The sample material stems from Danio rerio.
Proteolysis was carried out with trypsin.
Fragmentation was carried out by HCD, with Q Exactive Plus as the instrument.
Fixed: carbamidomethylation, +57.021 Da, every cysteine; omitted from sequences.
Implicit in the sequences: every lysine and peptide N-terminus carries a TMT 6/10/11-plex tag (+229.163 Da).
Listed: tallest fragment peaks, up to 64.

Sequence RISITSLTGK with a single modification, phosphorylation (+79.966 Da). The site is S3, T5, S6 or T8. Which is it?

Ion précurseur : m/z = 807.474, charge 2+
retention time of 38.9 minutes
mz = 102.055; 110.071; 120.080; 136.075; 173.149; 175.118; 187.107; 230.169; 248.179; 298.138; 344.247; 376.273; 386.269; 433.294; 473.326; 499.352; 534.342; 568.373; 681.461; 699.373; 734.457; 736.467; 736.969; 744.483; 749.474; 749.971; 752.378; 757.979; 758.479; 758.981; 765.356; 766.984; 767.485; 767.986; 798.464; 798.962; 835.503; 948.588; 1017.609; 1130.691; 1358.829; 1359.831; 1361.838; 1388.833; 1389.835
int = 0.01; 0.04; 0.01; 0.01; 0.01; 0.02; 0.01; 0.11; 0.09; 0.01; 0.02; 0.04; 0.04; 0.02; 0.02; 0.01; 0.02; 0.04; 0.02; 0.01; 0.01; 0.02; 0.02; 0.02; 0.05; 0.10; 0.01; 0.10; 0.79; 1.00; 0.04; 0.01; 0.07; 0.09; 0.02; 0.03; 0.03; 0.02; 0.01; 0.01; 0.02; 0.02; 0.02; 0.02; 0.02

The modified site is S3, giving RIS(ph)ITSLTGK. S3 accounts for y6 at 835.503 and y7 at 948.588, which T5 cannot do. S3 accounts for y5 at 734.457, y6 at 835.503 and y7 at 948.588, which S6 cannot do. When tested against y3 at 534.342, y6 at 835.503 and y7 at 948.588, the placement at S3 holds and the placement at T8 does not.

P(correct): 0.99
Peak assignments: 230.17: intact tag | 376.27: y1 | 386.27: b1 | 433.29: y2 | 499.35: b2 | 534.34: y3 | 568.37: b3-H3PO4 | 681.46: b4-H3PO4 | 734.46: y5 | 758.48: precursor-H3PO4^2+ | 758.98: precursor-H3PO4^2+ iso1 | 798.46: precursor-H2O^2+ | 798.96: precursor-NH3^2+ | 835.50: y6 | 948.59: y7 | 1017.61: y8-H3PO4 | 1130.69: y9-H3PO4